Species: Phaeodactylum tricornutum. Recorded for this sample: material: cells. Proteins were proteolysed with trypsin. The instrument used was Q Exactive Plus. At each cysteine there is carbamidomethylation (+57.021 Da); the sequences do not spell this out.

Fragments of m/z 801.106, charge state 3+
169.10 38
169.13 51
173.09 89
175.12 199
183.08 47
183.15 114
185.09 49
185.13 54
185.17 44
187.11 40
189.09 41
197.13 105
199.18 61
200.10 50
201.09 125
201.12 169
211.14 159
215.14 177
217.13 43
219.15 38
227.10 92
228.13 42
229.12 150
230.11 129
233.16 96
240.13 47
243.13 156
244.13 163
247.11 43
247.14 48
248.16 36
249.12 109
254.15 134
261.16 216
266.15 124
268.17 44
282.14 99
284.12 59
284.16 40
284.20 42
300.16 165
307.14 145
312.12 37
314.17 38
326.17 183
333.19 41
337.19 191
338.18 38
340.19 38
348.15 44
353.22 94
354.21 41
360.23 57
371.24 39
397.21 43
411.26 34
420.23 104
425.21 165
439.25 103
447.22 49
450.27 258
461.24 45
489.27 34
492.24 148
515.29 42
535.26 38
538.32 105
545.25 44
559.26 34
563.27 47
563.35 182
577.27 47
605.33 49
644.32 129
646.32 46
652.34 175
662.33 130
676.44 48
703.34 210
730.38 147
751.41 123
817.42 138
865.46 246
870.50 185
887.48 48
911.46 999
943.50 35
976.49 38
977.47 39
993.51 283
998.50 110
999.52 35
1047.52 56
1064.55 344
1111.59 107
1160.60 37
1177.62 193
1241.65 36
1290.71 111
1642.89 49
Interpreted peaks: 1064.55 y9, 993.51 y8, 450.27 PPAAI internal, 865.46 y7, 175.12 y1, 1177.62 y10, 337.19 PPAA internal, 870.50 y16²⁺, 563.35 PPAAIL internal, 652.34 y5, 425.21 y3, 662.33 b6, 644.32 b6-H2O, 266.15 PPA internal, 751.41 y6, 1290.71 y11, 998.50 b10, 1111.59 b11, 353.22 PAAI internal, 173.09 b2, 1047.52 y9-NH3, 240.13 PAA internal, 563.27 b5, 545.25 b5-H2O, 338.18 y2, 535.26 a5, 976.49 y8-NH3, 1160.60 y10-NH3
Potential peptides:
- ATFGWVPPAAILLAQNVNLSYR | 99%
Elemental formula: C113H173N29O29 | Matched intensity: 36% | Cleavages seen: 14 of 21 | Protein's organism: Phaeodactylum tricornutum | Observed mass: 2400.296 Da